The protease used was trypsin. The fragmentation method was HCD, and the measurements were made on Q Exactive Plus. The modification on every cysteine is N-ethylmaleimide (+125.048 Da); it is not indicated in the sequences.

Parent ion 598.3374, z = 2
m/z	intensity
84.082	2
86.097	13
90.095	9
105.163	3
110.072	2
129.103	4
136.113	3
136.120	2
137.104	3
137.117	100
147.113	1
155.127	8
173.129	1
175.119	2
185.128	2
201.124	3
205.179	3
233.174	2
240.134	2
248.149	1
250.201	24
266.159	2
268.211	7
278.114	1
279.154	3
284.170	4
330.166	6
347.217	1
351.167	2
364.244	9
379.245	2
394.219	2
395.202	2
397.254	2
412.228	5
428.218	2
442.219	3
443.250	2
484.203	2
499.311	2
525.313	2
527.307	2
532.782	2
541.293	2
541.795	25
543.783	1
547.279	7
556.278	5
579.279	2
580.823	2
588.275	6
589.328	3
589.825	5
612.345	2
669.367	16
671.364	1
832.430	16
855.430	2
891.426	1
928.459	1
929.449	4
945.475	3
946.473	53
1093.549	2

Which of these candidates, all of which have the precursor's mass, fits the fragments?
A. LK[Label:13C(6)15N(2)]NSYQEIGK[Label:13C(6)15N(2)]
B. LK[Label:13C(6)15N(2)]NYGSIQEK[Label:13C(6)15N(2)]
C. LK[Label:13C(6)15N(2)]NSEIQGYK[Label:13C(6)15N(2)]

B fits best. The b and y ions that match come to 6 for A, 13 for B and 6 for C.

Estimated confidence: secure
Peak annotations: 155.127 (y1); 284.170 (y2); 412.228 (y3); 525.313 (y4); 612.345 (y5); 669.367 (y6); 832.430 (y7); 946.473 (y8); 541.795 (y9 2+); 250.201 (b2); 364.244 (b3); 527.307 (b4); 671.364 (b6); 137.117 (y1-H2O); 266.159 (y2-H2O); 394.219 (y3-H2O); 395.202 (y3-NH3); 928.459 (y8-H2O); 929.449 (y8-NH3); 233.174 (b2-NH3); 347.217 (b3-NH3); 499.311 (a4); 589.328 (prec-H2O 2+); 589.825 (prec-NH3 2+); 173.129 (internal SI-CO); 201.124 (internal SI); 278.114 (internal NY); 86.097 (imm L/I)